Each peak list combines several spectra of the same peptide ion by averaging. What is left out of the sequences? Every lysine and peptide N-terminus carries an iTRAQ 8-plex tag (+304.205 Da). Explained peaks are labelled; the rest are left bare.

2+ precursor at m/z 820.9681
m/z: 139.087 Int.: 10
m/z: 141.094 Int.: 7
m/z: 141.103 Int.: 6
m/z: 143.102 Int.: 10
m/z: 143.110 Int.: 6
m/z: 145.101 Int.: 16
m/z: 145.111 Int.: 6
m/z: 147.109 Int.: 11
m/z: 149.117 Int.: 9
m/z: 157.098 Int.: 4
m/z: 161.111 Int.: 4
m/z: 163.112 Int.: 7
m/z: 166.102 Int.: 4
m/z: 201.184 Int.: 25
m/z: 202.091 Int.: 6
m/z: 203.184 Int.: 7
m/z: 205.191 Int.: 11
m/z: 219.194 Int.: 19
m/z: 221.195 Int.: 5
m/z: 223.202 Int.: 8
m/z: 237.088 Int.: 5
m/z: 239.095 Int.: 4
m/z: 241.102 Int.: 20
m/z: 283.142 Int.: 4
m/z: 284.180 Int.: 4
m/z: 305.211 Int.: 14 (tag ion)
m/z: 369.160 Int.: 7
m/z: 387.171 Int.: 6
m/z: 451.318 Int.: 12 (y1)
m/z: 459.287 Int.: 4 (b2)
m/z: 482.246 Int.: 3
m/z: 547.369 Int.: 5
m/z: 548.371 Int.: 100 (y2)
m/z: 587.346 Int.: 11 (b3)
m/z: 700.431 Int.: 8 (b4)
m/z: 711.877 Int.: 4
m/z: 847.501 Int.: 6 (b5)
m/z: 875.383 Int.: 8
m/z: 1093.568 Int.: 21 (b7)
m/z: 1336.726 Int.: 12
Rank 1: PGQLFMDPK (99%)
Chemical formula: C61[13C]14H121N17[15N]2O19S
Monoisotopic mass: 1639.9217 Da
Backbone bonds with an ion: 6 of 8

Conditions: Taxon: Escherichia coli. The experiment used HCD for fragmentation.